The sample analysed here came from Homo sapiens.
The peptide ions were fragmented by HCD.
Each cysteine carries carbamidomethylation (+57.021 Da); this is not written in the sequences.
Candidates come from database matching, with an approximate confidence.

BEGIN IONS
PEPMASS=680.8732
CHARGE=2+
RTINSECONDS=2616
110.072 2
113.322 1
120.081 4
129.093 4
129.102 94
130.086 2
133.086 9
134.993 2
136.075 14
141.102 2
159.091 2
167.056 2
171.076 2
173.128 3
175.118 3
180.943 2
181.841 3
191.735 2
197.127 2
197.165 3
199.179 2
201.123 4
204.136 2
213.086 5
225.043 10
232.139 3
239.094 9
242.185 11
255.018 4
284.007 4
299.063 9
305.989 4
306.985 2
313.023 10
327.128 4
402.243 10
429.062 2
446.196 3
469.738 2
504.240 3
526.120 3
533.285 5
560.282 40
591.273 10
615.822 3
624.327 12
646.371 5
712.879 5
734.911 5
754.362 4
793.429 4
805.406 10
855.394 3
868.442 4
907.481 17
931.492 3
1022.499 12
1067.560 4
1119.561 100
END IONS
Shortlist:
- IKPDNFLMGIGR [near certain, 99%]
Mods: none; Protein: Casein kinase I isoform alpha (CSNK1A1, P48729); Location: 137-148; Species: Homo sapiens; Stretches of unproven order: G9-I10
Fragment matches: 120.081 imm(F), 175.118 y1, 213.086 int PD, 232.139 y2, 242.185 b2, 327.128 int PDN, 402.243 y4, 533.285 y5, 560.282 y10++, 615.822 y11-NH3++, 624.327 y11++, 646.371 y6, 793.429 y7, 907.481 y8, 1022.499 y9, 1119.561 y10